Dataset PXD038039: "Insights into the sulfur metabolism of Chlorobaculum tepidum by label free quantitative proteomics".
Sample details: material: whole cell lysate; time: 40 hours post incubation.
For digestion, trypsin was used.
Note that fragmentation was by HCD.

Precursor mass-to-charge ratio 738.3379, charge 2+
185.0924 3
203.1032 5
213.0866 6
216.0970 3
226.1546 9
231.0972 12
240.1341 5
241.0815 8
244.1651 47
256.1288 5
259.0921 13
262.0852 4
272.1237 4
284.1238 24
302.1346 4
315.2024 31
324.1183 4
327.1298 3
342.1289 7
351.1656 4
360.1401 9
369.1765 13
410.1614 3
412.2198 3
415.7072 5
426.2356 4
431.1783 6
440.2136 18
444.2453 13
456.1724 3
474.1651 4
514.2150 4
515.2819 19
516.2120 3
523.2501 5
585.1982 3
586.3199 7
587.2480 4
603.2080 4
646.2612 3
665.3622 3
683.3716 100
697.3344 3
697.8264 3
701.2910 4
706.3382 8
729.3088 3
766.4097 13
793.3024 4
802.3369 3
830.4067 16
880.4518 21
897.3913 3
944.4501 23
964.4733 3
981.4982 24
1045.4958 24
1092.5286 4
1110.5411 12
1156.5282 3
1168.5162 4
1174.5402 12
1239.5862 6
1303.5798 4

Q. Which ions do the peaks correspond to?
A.
683.3716	y7
244.1651	y2
315.2024	y3
981.4982	y10-CH4SO
284.1238	b3-H2O
1045.4958	y10
944.4501	y9
880.4518	y9-CH4SO
515.2819	y5
440.2136	internal PAAEA
830.4067	y8
259.0921	internal EE
369.1765	internal PAAE
766.4097	y8-CH4SO
444.2453	y4
1174.5402	y11
1110.5411	y11-CH4SO
231.0972	internal TE
226.1546	y2-H2O
360.1401	internal TEE
241.0815	internal EE-H2O
706.3382	prec-CH4SO^2
586.3199	y6
342.1289	internal TEE-H2O
1239.5862	y12-CH4SO
213.0866	internal TE-H2O
431.1783	b4
240.1341	internal PAA
415.7072	y8^2
523.2501	y10^2
203.1032	internal TE-CO
1168.5162	b12-CH4SO
793.3024	b7
272.1237	internal AAE
302.1346	b3
514.2150	b5-H2O
1303.5798	y12
262.0852	internal NM(ox)
426.2356	y4-H2O
729.3088	b7-CH4SO
216.0970	internal TN
665.3622	y7-H2O
1156.5282	y11-H2O
646.2612	b6
897.3913	b9-CH4SO

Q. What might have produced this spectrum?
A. ATEETNM(ox)PAAEAPK [very high, 99%]

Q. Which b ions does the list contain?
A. b3, b4, b6 and b7.